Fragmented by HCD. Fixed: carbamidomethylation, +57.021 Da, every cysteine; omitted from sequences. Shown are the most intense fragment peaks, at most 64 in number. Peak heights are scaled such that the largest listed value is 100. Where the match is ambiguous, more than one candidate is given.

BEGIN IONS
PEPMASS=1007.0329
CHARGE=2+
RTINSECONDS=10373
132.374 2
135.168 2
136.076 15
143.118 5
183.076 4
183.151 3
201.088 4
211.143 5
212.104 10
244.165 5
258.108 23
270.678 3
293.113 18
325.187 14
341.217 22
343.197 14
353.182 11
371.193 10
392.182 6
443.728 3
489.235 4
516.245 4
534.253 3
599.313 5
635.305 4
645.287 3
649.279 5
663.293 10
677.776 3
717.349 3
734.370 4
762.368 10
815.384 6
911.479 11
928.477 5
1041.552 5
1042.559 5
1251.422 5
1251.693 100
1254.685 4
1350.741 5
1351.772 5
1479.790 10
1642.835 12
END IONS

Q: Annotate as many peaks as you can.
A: 244.17 (y2+ +PK); 341.22 (y3+ +P); 599.31 (y6+ +SGN); 815.38 (y8+ +TD); 928.48 (y9+ +I); 1041.55 (y10+ +I); 1251.69 (y12+ +PI); 1350.74 (y13+ +V); 1479.79 (y14+ +E); 201.09 (b2+ +EA); 258.11 (b3+ +G); 371.19 (b4+ +I); 534.25 (b5+ +Y); 663.29 (b6+ +E); 762.37 (b7+ +V); 183.08 (b2-H2O+); 353.18 (b4-H2O+); 516.25 (b5-H2O+); 645.29 (b6-H2O+); 343.20 (a4+); 635.31 (a6+); 734.37 (a7+); 183.15 (internal PI-CO); 211.14 (internal PI); 212.10 (internal NP); 293.11 (internal YE); 392.18 (internal YEV); 489.24 (internal YEVP); 136.08 (Y immonium); 1042.56 (y10+ 13C)

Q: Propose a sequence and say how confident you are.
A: EAGIYEVPIIITDSGNPPK
Est. probability: 99%
Runners-up: none in contention

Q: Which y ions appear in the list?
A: y2, y3, y6, y8, y9, y10, y12, y13 and y14.

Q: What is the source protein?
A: Cadherin-2 (CDH2, P19022), residues 672 to 690.

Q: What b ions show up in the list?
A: b2, b3, b4, b5, b6 and b7.